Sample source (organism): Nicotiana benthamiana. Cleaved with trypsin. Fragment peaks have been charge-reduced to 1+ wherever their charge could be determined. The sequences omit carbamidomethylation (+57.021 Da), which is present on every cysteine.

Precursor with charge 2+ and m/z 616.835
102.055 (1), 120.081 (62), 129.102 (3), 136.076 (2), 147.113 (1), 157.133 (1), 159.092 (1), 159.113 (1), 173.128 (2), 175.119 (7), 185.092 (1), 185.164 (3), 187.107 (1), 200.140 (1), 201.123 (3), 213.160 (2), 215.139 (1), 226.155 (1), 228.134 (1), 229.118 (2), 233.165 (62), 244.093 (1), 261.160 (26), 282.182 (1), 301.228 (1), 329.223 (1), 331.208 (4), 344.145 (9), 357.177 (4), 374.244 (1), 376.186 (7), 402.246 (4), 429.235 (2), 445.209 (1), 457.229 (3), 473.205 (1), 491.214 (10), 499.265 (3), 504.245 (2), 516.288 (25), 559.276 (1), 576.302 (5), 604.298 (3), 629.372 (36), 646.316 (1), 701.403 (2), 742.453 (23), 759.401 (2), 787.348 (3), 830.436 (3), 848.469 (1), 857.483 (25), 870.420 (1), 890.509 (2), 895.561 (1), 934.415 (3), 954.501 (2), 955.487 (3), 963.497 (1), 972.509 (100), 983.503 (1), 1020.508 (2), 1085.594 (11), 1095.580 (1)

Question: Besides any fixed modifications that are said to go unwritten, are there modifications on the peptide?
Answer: No, none to report.

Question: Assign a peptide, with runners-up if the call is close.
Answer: {"FLDDLINAGVR": "99%"}

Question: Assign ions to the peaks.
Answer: imm(F) at 120.08 | y1+ at 175.12 | int IN-CO at 200.14 | int LD-CO at 201.12 | int IN at 228.13 | int LD at 229.12 | a2+ at 233.17 | b2+ at 261.16 | y3+ at 331.21 | int LDD at 344.15 | b3+ at 376.19 | y4+ at 402.25 | int LDDL at 457.23 | b4-H2O+ at 473.21 | b4+ at 491.21 | y5-NH3+ at 499.27 | y5+ at 516.29 | a5+ at 576.30 | b5+ at 604.30 | y6+ at 629.37 | y7+ at 742.45 | y8+ at 857.48 | y9-H2O+ at 954.50 | y9-NH3+ at 955.49 | y9+ at 972.51 | y10+ at 1085.59